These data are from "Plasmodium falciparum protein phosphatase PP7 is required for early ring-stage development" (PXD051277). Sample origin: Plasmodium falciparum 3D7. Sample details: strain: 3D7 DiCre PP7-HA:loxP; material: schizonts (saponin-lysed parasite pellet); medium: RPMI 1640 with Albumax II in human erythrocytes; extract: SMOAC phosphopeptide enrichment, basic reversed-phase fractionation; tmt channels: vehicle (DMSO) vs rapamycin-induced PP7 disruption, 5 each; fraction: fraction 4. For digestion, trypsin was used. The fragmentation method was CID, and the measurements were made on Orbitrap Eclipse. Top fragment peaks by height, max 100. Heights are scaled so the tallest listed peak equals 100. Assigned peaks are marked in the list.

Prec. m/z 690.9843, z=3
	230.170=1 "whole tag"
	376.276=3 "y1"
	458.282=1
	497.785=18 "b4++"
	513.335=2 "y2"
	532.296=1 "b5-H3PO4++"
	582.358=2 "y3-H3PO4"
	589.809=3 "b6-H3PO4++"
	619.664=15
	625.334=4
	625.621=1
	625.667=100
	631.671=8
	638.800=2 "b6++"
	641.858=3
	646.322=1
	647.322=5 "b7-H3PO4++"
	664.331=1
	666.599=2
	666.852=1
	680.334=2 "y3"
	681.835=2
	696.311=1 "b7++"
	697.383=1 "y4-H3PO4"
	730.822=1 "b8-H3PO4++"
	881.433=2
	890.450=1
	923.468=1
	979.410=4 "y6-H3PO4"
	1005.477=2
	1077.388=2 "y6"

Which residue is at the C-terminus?
Lysine, K.

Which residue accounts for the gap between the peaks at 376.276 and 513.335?
The residue mass of histidine (H) is 137.059, which matches the gap of 137.059.

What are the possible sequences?
[TMT6plex]-EK[TMT6plex]YDS[Phospho]DDS[Phospho]HK[TMT6plex]
Confidence in the match: firm